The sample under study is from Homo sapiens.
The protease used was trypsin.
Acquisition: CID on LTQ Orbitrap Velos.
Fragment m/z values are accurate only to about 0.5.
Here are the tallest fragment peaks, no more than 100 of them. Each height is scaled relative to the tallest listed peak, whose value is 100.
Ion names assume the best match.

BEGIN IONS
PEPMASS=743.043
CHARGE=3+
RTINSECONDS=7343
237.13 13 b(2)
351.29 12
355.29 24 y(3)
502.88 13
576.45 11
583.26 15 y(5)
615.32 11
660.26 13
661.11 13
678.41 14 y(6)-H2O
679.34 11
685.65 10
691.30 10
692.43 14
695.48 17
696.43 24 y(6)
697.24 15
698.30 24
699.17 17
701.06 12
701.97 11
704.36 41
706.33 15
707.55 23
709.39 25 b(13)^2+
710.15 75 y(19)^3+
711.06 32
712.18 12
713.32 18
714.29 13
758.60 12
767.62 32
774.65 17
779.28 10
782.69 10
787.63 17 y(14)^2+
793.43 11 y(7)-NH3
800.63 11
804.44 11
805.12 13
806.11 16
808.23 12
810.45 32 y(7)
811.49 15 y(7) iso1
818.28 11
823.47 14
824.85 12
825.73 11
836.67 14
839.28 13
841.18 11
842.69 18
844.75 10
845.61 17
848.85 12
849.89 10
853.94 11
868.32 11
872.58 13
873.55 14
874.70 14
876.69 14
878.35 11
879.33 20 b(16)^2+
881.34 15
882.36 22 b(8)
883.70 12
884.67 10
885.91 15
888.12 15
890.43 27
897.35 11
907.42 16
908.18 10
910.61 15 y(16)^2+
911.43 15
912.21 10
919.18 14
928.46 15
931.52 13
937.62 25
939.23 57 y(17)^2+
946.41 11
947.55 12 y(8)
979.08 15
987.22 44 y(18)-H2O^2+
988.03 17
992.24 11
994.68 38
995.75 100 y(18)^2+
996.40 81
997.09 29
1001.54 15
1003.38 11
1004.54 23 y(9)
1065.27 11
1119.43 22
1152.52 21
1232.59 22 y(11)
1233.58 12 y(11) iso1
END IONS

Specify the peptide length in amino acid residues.
Number of residues: 20.

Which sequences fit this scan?
VHNGMDDLILDGHNILDGLR(+10.01)
Match confidence: 99%
Close rivals: none found

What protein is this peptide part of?
Golgi SNAP receptor complex member 2 (GOSR2, O14653), residues 133 to 152.

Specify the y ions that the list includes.
y3, y5, y6, y7, y8, y9, y11, y14, y16, y17, y18 and y19.

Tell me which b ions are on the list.
b2, b8, b13 and b16.